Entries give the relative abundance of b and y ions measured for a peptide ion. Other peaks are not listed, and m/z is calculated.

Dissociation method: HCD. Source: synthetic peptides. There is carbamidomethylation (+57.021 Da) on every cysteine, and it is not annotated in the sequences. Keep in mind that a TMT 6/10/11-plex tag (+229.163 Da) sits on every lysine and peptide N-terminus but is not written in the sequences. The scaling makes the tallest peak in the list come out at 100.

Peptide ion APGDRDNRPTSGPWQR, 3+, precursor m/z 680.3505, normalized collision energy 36
[
- 175.119; 43% = y1
- 301.207; 27% = b1
- 421.222; 10% = b6^2
- 464.735; 3% = y8^2
- 478.243; 4% = b7^2
- 542.786; 4% = y9^2
- 556.294; 11% = b8^2
- 570.308; 33% = b4
- 586.310; 3% = y4
- 599.807; 100% = y10^2
- 643.331; 6% = y5
- 657.321; 16% = y11^2
- 727.371; 13% = b12^2
- 730.363; 3% = y6
- 735.371; 24% = y12^2
- 831.411; 5% = y7
- 841.437; 36% = b6
- 869.922; 9% = y15^2
- 928.464; 37% = y8
- 932.966; 27% = b15^2
]

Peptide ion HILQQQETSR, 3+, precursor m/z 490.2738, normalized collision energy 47
[
- 175.119; 16% = y1
- 184.118; 3% = b1^2
- 240.660; 1% = b2^2
- 262.151; 7% = y2
- 361.232; 2% = b4^2
- 363.199; 11% = y3
- 367.229; 100% = b1
- 480.313; 38% = b2
- 492.241; 7% = y4
- 593.397; 9% = b3
- 620.300; 5% = y5
- 721.456; 2% = b4
- 748.358; 3% = y6
]

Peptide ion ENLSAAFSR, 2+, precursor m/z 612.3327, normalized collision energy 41
[
- 175.119; 100% = y1
- 262.151; 18% = y2
- 319.666; 6% = y6^2
- 359.213; 44% = b1
- 409.219; 10% = y3
- 473.256; 60% = b2
- 480.257; 11% = y4
- 551.294; 14% = y5
- 586.340; 40% = b3
- 638.326; 25% = y6
- 673.372; 69% = b4
- 744.409; 92% = b5
- 751.410; 15% = y7
- 815.446; 72% = b6
- 865.453; 38% = y8
- 962.514; 9% = b7
]